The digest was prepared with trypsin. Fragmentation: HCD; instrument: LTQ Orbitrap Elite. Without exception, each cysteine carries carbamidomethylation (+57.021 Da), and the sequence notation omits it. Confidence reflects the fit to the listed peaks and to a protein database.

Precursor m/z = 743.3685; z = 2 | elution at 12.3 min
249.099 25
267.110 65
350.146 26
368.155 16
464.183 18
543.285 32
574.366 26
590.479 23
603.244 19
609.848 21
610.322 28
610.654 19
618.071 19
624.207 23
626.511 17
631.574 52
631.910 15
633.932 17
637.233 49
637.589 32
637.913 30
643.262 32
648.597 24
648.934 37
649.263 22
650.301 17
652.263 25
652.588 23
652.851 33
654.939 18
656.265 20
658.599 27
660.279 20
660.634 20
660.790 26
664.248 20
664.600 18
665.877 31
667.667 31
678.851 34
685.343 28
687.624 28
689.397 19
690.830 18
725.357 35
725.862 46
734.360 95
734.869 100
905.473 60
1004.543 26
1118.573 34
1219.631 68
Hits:
1. EHTNVTDDKGTLR: 0.99
Matched intensity: 33%; Residues the ladder does not order: T6-D7, K9-R13
Fragment matches:
m/z 249.099: b(2)-18
m/z 267.110: b(2)
m/z 350.146: b(3)-18
m/z 368.155: b(3)
m/z 574.366: y(5)
m/z 610.322: y(11)^2
m/z 678.851: y(12)^2
m/z 689.397: y(6)
m/z 734.360: prec-18^2
m/z 905.473: y(8)
m/z 1004.543: y(9)
m/z 1118.573: y(10)
m/z 1219.631: y(11)